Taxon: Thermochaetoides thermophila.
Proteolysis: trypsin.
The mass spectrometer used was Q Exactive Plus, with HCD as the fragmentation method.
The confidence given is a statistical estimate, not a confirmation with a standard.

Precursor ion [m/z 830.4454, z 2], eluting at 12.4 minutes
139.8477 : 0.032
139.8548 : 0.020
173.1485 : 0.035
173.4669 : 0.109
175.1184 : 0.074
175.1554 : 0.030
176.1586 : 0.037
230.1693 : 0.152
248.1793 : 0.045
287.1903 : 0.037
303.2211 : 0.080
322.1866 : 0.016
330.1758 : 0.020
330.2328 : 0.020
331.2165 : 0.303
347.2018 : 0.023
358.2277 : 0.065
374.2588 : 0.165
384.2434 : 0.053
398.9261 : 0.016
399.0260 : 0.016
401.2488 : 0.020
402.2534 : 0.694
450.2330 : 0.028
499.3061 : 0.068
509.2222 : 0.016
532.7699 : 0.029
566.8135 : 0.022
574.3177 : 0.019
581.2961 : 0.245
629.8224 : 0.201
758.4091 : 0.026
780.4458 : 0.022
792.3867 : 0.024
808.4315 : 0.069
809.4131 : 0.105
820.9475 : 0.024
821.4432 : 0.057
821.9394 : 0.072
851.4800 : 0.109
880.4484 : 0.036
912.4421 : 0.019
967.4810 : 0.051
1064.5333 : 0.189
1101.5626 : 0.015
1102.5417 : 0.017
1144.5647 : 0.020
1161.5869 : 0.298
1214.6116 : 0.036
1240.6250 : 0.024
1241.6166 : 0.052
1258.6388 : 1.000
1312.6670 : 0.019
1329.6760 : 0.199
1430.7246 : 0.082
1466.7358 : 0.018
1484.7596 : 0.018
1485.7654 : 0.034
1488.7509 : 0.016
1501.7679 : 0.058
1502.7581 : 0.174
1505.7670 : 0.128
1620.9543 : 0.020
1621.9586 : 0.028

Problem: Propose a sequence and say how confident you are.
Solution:
1. (+229.16)-TAPPPSAPTTYATR [0.99]

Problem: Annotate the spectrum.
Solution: 175.1184: y1 +R, 347.2018: y3 +AT, 809.4131: y7, 880.4484: y8 +A, 967.4810: y9 +S, 1064.5333: y10 +P, 532.7699: y10(2+), 1161.5869: y11 +P, 581.2961: y11(2+), 1258.6388: y12 +P, 629.8224: y12(2+), 1329.6760: y13 +A, 331.2165: b1 +(+229.16)-T, 402.2534: b2 +A, 499.3061: b3 +P, 780.4458: b6 +PPS, 851.4800: b7 +A, 1485.7654: b13, 330.1758: y3-NH3, 792.3867: y7-NH3, 1144.5647: y11-NH3, 1240.6250: y12-H2O, 1241.6166: y12-NH3, 384.2434: b2-H2O, 303.2211: a1, 374.2588: a2, 821.4432: precursor-H2O(2+), 821.9394: precursor-NH3(2+), 450.2330: internal PPPSA, 230.1693: tag ion

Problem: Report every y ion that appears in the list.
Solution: y1, y3, y7, y8, y9, y10, y11, y12 and y13.